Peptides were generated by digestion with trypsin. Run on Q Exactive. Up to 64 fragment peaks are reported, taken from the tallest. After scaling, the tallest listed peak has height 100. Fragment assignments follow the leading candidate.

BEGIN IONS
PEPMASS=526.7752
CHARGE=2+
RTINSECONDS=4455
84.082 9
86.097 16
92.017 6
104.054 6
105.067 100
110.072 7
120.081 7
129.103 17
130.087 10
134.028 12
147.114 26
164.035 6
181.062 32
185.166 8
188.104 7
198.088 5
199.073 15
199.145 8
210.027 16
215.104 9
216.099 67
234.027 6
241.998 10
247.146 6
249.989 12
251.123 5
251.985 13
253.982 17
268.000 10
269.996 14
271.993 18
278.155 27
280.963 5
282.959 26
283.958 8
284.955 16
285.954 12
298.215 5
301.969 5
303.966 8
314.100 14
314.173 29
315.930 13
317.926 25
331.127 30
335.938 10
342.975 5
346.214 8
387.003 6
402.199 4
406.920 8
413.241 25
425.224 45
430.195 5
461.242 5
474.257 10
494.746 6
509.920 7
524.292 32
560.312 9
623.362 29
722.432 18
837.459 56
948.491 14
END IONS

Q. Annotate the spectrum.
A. y_1 (147.114), y_2 (278.155), y_3 (425.224), y_4 (524.292), y_5 (623.362), y_6 (722.432), y_7 (837.459), b_2 (216.099), b_3 (331.127), b_4 (430.195), y_1-H2O (129.103), y_1-NH3 (130.087), y_8-NH3 (948.491), y_8-H2O^2 (474.257), b_2-H2O (198.088), b_2-NH3 (199.073), b_3-NH3 (314.100), a_2 (188.104), a_4 (402.199), VV internal (199.145), DV internal (215.104), VF internal (247.146), VVV internal (298.215), DVV internal (314.173), VVF internal (346.214), DVVV internal (413.241), imm(K-NH3) (84.082), imm(M) (104.054), imm(F) (120.081)

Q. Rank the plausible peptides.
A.
#1 SQDVVVFMK: 0.99

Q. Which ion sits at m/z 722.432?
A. You are looking at y_6 at m/z 722.432, which corresponds to the last 6 residues (VVVFMK), charge 1+.

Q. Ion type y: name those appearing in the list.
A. y1, y2, y3, y4, y5, y6 and y7.